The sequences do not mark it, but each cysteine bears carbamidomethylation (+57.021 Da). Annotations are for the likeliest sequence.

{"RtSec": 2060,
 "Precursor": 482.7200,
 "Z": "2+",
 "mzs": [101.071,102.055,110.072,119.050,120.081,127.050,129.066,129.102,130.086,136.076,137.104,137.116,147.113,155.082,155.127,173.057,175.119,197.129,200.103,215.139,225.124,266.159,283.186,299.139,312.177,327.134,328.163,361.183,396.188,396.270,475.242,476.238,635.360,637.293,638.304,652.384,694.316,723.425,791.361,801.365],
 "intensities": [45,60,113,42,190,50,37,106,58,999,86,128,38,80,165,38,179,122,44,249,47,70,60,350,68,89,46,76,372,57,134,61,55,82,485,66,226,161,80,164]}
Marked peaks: {"y_1 +R": 175.12, "y_2 +H": 312.18, "y_3 +Y": 475.24, "y_4 +Y": 638.30, "y_5 +Y": 801.37, "b_2 +YY": 327.13, "a_2": 299.14, "imm. H": 110.07, "imm. Y": 136.08}
ID: YYYYHR [very high]
Modified residues: none
Elemental formula: C48H57N11O11
Explained intensity: 46%
Bonds covered: 5 of 5
Organism: Homo sapiens

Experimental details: Organism of origin: Homo sapiens. Experimental condition: material: formalin-fixed paraffin-embedded tumor tissue; clinical group: diffuse large B-cell lymphoma; mixed: patient tumor and super-SILAC cell line standard; extract: tryptic peptides, strong anion exchange fractionation. Digested with trypsin. The method of fragmentation was HCD.